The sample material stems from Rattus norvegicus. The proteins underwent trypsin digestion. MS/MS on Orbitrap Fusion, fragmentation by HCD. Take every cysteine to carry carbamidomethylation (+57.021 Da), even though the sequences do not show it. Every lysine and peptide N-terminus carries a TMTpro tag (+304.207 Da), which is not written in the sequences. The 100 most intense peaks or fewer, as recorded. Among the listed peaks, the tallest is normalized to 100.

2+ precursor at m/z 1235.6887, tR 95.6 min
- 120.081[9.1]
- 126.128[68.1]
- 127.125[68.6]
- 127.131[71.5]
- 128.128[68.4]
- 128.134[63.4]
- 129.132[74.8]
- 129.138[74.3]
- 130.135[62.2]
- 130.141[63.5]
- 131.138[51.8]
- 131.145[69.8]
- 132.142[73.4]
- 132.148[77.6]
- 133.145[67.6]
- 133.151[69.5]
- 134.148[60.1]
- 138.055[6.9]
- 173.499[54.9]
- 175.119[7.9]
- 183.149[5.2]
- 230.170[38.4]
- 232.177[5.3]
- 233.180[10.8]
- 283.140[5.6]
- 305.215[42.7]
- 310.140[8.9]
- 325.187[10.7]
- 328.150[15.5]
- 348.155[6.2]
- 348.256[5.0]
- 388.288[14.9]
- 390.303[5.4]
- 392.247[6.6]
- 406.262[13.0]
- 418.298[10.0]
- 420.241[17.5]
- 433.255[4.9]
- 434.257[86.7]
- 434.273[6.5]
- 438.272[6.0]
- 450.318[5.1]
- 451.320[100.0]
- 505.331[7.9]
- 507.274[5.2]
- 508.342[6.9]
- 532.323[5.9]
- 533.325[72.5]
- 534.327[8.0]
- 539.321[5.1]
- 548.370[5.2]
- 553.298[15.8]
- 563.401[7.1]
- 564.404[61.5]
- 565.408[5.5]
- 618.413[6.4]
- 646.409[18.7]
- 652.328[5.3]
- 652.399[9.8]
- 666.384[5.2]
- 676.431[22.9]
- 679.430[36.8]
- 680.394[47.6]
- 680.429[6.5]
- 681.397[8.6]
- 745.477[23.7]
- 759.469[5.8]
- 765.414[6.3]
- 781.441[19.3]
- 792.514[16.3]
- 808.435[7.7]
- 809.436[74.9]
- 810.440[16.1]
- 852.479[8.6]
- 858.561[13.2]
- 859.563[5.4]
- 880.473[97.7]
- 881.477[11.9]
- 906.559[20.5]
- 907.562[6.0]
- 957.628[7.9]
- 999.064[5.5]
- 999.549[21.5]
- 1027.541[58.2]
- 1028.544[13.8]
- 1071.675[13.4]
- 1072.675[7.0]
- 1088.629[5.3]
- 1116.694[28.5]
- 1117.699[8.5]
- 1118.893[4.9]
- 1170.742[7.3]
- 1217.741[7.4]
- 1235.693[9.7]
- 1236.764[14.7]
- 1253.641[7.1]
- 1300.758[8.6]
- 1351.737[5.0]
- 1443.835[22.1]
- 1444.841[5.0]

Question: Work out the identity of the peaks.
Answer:
y(1) +K	451.320
y(2) +I	564.404
y(3) +D	679.430
y(4) +I	792.514
y(5) +N	906.559
y(7) +PI	1116.694
y(8) +T	1217.741
y(10) +PE	1443.835
b(1) +E	434.257
b(2) +V	533.325
b(3) +F	680.394
b(4) +E	809.436
b(5) +A	880.473
b(6) +F	1027.541
b(8) +PE	1253.641
a(1)	406.262
a(2)	505.331
a(3)	652.399
a(4)	781.441
a(5)	852.479
a(6)	999.549
p(2+)	1235.693
internal PET-H2O	310.140
internal PIN	325.187
internal PET	328.150
internal FEA	348.155
internal PINI	438.272
internal PINID	553.298
internal PETPIN	652.328
internal PINIDI	666.384
immonium F	120.081
tag ion	305.215
tag reporter	126.128
tag reporter	127.125
tag reporter	127.131
tag reporter	128.128
tag reporter	128.134
tag reporter	129.132
tag reporter	129.138
tag reporter	130.135
tag reporter	130.141
tag reporter	131.138
tag reporter	131.145
tag reporter	132.142
tag reporter	132.148
tag reporter	133.145
tag reporter	133.151
tag reporter	134.148
b(2)+i	534.327
y(2)+i	565.408
y(3)+i	680.429
b(3)+i	681.397
b(4)+i	810.440
b(5)+i	881.477
y(5)+i	907.562
b(6)+i	1028.544
y(7)+i	1117.699
y(10)+i	1444.841

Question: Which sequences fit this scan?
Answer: EVFEAFPETPINIDIK
Assignment confidence: 99%

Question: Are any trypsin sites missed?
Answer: Zero.

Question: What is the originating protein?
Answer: Lysophospholipase D GDPD1 (Gdpd1, Q0VGK4), residues 138 to 153.

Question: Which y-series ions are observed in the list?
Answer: y1, y2, y3, y4, y5, y7, y8 and y10.